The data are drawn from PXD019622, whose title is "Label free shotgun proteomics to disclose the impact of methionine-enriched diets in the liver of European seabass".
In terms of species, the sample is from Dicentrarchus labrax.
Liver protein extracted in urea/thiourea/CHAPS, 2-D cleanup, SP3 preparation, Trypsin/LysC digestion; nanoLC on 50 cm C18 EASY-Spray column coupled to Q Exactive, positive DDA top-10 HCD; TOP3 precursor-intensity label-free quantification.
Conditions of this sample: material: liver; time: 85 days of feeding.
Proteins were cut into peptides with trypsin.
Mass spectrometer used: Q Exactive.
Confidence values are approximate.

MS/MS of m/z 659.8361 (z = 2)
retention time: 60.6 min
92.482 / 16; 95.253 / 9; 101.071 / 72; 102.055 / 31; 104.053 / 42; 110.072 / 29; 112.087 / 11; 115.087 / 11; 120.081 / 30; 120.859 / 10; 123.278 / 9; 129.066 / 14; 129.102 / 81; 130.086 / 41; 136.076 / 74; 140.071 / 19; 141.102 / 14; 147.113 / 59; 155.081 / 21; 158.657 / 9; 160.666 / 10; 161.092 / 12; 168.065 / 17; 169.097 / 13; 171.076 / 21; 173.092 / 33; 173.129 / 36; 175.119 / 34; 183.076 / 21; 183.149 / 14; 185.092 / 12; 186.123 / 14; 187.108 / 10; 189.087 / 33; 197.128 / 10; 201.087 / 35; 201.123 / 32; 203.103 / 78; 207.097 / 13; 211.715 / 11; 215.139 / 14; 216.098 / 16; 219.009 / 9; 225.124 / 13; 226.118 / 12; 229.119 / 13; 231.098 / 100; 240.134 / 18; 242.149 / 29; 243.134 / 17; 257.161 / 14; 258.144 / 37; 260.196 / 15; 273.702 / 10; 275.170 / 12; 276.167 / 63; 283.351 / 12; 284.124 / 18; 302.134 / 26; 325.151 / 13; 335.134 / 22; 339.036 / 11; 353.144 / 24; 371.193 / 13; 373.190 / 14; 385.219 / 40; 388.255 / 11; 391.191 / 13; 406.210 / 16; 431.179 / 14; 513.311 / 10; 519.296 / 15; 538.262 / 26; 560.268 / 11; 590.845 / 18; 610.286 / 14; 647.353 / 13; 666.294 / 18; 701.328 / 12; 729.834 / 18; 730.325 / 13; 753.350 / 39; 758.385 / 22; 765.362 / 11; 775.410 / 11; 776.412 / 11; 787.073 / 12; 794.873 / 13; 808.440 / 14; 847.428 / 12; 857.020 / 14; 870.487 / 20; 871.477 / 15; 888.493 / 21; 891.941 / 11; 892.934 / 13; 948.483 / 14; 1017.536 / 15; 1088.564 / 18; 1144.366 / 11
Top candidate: TEAEIQQMIQK
Confidence in the match: firm, 99%
Modified residues: none | Formula: C55H95N15O20S | Precursor error: -1.7 ppm | Cleavages seen: 9 of 10 | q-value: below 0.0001 | Observed mass: 1317.658 Da | Residues whose order the peaks leave open: T1-E2
Annotated peaks: 147.113 y1 | 275.170 y2 | 388.255 y3 | 519.296 y4 | 647.353 y5 | 775.410 y6 | 888.493 y7 | 1017.536 y8 | 1088.564 y9 | 231.098 b2 | 302.134 b3 | 431.179 b4 | 129.102 y1-H2O | 130.086 y1-NH3 | 257.161 y2-H2O | 258.144 y2-NH3 | 758.385 y6-NH3 | 871.477 y7-NH3 | 284.124 b3-H2O | 203.103 a2 | 371.193 int(EIQ) | 373.190 int(QMI) | 101.071 Imm-Q | 102.055 Imm-E | 104.053 Imm-M | 776.412 y6+i